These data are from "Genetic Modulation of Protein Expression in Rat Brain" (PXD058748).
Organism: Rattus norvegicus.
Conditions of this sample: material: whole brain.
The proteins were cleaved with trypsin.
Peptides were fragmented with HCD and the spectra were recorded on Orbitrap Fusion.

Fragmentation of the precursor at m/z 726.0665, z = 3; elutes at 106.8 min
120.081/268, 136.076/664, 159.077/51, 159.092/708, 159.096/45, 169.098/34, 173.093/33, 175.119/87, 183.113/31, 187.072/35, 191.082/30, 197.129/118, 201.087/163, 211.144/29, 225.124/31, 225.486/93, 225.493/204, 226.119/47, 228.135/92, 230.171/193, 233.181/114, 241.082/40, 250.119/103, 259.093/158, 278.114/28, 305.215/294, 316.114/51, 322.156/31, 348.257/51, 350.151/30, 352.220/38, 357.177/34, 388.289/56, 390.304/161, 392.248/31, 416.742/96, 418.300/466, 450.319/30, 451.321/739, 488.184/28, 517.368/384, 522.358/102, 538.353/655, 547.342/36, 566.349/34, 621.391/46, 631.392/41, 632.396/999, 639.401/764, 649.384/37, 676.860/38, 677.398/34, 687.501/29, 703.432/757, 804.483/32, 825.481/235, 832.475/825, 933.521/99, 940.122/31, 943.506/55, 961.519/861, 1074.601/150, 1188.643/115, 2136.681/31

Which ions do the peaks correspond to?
[(451.321, "y1"), (538.353, "y2"), (639.401, "y3"), (825.481, "y4"), (418.300, "b1"), (517.368, "b2"), (632.396, "b3"), (703.432, "b4"), (832.475, "b5"), (961.519, "b6"), (1074.601, "b7"), (1188.643, "b8"), (621.391, "y3-H2O"), (943.506, "b6-H2O"), (390.304, "a1"), (804.483, "a5"), (933.521, "a6"), (159.077, "internal DA-CO"), (173.093, "internal AE-CO"), (187.072, "internal DA"), (201.087, "internal AE"), (228.135, "internal LN"), (241.082, "internal EE-H2O"), (250.119, "internal NY-CO"), (259.093, "internal EE"), (278.114, "internal NY"), (316.114, "internal DAE"), (322.156, "internal YW-CO"), (350.151, "internal YW"), (357.177, "internal ELN"), (136.076, "imm(Y)"), (159.092, "imm(W)"), (305.215, "whole tag")]

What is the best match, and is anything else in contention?
(+304.21)-LVDAEELNYWTSK(+304.21) (99%)

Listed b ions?
b1, b2, b3, b4, b5, b6, b7 and b8.

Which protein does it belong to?
Long-chain-fatty-acid--CoA ligase 6 (Acsl6, P33124), residues 491 to 503.

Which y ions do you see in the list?
y1, y2, y3 and y4.